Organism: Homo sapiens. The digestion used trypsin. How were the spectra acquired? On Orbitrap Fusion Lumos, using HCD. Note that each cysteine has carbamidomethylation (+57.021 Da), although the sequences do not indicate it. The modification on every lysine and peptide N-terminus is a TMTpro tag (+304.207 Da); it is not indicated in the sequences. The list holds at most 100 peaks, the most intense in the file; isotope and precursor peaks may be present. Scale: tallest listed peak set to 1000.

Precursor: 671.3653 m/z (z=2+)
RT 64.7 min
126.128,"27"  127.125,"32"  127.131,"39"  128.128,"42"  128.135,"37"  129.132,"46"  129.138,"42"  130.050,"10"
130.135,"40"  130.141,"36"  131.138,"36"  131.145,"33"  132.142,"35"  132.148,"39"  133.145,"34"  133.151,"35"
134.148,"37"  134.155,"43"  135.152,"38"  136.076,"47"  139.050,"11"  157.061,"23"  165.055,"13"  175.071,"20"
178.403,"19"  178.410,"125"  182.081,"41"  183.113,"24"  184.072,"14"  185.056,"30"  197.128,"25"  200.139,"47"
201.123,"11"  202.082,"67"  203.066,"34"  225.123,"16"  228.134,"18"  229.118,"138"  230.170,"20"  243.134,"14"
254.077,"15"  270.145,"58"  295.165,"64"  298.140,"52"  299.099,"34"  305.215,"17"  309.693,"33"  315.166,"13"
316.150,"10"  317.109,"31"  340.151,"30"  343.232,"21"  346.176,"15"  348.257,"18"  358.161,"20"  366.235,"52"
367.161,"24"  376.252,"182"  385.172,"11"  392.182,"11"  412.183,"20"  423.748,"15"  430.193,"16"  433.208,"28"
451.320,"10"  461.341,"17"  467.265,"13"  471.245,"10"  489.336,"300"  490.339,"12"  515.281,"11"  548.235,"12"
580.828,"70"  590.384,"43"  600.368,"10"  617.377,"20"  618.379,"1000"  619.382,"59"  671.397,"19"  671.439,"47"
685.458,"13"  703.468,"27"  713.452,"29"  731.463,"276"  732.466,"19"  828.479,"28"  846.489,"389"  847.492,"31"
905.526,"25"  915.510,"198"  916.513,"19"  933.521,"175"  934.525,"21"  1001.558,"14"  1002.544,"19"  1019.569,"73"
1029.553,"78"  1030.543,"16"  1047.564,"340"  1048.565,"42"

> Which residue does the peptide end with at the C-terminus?
Tyrosine, symbol Y.

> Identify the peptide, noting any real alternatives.
ALELDSNLY
Posterior probability: 0.99
Other possibilities: none

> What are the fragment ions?
* 126.128 = reporter
* 127.125 = reporter
* 127.131 = reporter
* 128.128 = reporter
* 128.135 = reporter
* 129.132 = reporter
* 129.138 = reporter
* 130.135 = reporter
* 130.141 = reporter
* 131.138 = reporter
* 131.145 = reporter
* 132.142 = reporter
* 132.148 = reporter
* 133.145 = reporter
* 133.151 = reporter
* 134.148 = reporter
* 134.155 = reporter
* 135.152 = reporter
* 136.076 = immonium Y
* 175.071 = internal-DS-CO
* 182.081 = y1
* 184.072 = internal-SN-H2O
* 185.056 = internal-DS-H2O
* 200.139 = internal-NL-CO
* 201.123 = internal-LD-CO
* 202.082 = internal-SN
* 203.066 = internal-DS
* 225.123 = internal-LE-H2O
* 228.134 = internal-NL
* 229.118 = internal-LD
* 243.134 = internal-LE
* 295.165 = y2
* 298.140 = internal-LDS-H2O
* 299.099 = internal-DSN-H2O
* 305.215 = tag ion
* 315.166 = internal-SNL
* 316.150 = internal-LDS
* 317.109 = internal-DSN
* 340.151 = internal-ELD-H2O
* 348.257 = a1
* 358.161 = internal-ELD
* 376.252 = b1
* 392.182 = y3-NH3
* 430.193 = internal-LDSN
* 461.341 = a2
* 471.245 = internal-LELD
* 489.336 = b2
* 490.339 = b2 isotope
* 590.384 = a3
* 600.368 = b3-H2O
* 618.379 = b3
* 619.382 = b3 isotope
* 703.468 = a4
* 713.452 = b4-H2O
* 731.463 = b4
* 732.466 = b4 isotope
* 828.479 = b5-H2O
* 846.489 = b5
* 847.492 = b5 isotope
* 905.526 = a6
* 915.510 = b6-H2O
* 916.513 = b6-H2O isotope
* 933.521 = b6
* 934.525 = b6 isotope
* 1019.569 = a7
* 1029.553 = b7-H2O
* 1030.543 = b7-NH3
* 1047.564 = b7
* 1048.565 = b7 isotope

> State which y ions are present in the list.
y1 and y2.

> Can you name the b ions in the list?
b1, b2, b3, b4, b5, b6 and b7.